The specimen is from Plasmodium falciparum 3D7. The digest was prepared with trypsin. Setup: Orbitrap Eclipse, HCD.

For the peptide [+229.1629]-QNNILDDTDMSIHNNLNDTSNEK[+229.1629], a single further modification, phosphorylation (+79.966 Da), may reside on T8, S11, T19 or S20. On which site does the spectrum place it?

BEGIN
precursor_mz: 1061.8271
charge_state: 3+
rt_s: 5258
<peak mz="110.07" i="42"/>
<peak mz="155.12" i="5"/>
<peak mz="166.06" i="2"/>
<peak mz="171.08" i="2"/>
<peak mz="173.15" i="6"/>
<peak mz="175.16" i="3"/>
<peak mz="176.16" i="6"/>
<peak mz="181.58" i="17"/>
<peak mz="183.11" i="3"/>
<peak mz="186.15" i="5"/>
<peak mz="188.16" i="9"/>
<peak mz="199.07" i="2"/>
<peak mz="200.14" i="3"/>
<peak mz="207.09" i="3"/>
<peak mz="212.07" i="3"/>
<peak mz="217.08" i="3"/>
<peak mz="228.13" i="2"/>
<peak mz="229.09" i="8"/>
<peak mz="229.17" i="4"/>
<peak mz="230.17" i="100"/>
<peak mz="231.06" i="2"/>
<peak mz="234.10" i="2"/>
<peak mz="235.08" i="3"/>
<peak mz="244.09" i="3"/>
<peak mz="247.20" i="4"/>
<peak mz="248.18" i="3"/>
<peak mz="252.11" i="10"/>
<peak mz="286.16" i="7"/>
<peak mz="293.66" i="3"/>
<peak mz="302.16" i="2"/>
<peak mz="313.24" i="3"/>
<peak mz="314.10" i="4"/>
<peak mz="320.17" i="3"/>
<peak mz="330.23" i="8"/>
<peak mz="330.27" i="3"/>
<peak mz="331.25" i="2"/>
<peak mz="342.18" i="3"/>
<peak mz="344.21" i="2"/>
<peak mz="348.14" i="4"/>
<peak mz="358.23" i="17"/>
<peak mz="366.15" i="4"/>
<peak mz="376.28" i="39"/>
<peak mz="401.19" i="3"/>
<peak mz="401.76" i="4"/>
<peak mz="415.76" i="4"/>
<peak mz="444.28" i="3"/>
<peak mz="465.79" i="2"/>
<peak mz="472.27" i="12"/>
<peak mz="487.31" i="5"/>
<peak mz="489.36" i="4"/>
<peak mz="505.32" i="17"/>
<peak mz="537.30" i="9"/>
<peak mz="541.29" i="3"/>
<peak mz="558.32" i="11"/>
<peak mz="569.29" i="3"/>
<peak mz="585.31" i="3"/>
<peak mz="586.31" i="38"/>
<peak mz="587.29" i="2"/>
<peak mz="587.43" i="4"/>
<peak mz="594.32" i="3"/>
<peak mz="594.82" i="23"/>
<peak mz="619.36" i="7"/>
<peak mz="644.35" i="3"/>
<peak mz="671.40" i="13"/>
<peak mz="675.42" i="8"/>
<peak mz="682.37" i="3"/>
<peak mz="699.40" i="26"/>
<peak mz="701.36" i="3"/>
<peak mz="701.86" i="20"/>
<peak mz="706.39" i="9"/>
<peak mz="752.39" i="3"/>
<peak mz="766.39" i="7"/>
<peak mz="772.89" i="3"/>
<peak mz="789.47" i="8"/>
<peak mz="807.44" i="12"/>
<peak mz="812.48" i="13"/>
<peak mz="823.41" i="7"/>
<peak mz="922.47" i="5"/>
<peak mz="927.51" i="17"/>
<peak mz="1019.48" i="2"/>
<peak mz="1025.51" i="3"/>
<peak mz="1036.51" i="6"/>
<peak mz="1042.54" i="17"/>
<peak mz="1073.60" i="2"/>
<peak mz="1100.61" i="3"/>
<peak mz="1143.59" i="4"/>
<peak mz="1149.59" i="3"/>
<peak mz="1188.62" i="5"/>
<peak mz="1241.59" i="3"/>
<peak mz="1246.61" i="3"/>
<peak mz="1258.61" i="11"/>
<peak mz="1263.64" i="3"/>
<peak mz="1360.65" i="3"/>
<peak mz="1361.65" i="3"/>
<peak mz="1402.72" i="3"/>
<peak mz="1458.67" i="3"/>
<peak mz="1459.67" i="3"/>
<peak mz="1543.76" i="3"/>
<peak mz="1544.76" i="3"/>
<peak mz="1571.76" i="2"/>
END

Ion(s) b8 at 1143.59 and b9 at 1258.61: match for S11, no match for T8. S11 fits y5 at 807.44, y6 at 922.47 and y7 at 1036.51; the alternative, T19, fails to. Take y4 at 706.39, y5 at 807.44 and y7 at 1036.51: this evidence fits S11 and not S20. site: S11 | peptide: [+229.1629]-QNNILDDTDMS[+79.9663]IHNNLNDTSNEK[+229.1629].

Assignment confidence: 0.99
Matched peaks:
376.28 y1
505.32 y2
619.36 y3
706.39 y4
807.44 y5
922.47 y6
1036.51 y7
1149.59 y8
1263.64 y9
358.23 b1
472.27 b2
586.31 b3
699.40 b4
812.48 b5
927.51 b6
1042.54 b7
1143.59 b8
1258.61 b9
487.31 y2-18
1019.48 y7-17
1246.61 y9-17
1360.65 y10-17
569.29 b3-17
682.37 b4-17
1025.51 b7-17
1241.59 b9-17
1458.67 b11-98
1571.76 b12-98
330.23 a1
444.28 a2
558.32 a3
671.40 a4
199.07 DT-18 internal
200.14 NI-28 internal
217.08 DT internal
228.13 NI internal
229.09 NN internal
231.06 DD internal
244.09 NE internal
252.11 HN internal
342.18 NNI internal
366.15 HNN internal
110.07 imm H
230.17 tag ion
1361.65 y10-17 iso1
1459.67 b11-98 iso1